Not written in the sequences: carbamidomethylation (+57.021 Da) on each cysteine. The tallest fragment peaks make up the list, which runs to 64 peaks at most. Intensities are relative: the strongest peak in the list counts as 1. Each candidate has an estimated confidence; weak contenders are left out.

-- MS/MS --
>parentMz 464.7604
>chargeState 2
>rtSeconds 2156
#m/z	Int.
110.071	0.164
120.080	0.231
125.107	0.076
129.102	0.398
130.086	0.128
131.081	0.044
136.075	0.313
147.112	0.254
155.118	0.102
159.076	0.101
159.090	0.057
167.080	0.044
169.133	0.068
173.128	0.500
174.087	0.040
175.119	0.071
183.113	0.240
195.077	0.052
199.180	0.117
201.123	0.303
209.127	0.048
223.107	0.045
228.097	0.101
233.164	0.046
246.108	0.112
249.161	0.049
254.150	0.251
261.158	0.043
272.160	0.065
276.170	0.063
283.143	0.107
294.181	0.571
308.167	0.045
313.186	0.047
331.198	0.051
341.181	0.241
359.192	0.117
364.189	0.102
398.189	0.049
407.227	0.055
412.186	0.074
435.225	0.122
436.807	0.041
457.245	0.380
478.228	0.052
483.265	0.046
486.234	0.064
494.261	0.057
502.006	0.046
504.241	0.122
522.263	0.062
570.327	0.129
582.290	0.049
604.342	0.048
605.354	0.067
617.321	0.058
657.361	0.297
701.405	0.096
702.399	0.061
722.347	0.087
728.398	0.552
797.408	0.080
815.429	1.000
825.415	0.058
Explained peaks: 120.080 (immonium F), 129.102 (y1-H2O+), 130.086 (y1-NH3+), 131.081 (int. SA-CO), 136.075 (immonium Y), 147.112 (y1+), 159.076 (int. SA), 173.128 (a2+), 183.113 (b2-H2O+), 201.123 (b2+), 228.097 (int. SAS-H2O), 246.108 (int. SAS), 254.150 (b3-H2O+), 272.160 (b3+), 276.170 (y2-H2O+), 294.181 (y2+), 331.198 (a4+), 341.181 (b4-H2O+), 359.192 (b4+), 364.189 (int. SLY), 435.225 (int. ASLY), 457.245 (y3+), 570.327 (y4+), 657.361 (y5+), 728.398 (y6+), 815.429 (y7+)
Interpretation: LSASLYFK
Match probability: 0.99
PTMs: none
Precursor error: -0.3 ppm
Matched intensity: 73%
Bond coverage: 7 of 7
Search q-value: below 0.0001
From protein: Nonsense-mediated mRNA decay protein 5 (NMD5, P46970)
Order taken from the database: none

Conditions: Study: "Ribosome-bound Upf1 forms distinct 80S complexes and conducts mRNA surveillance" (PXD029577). The sample was obtained from Saccharomyces cerevisiae. The study asks when and how the nonsense-mediated mRNA decay factors Upf1, Upf2 and Upf3 associate with ribosomes in yeast. FLAG-tagged wild-type and mutant Upf proteins were immunopurified with their bound ribosomes, and the input and immunopurified ribosome fractions were analysed by mass spectrometry. Biological triplicates of each strain were measured in technical triplicate. The proteins had been digested by trypsin.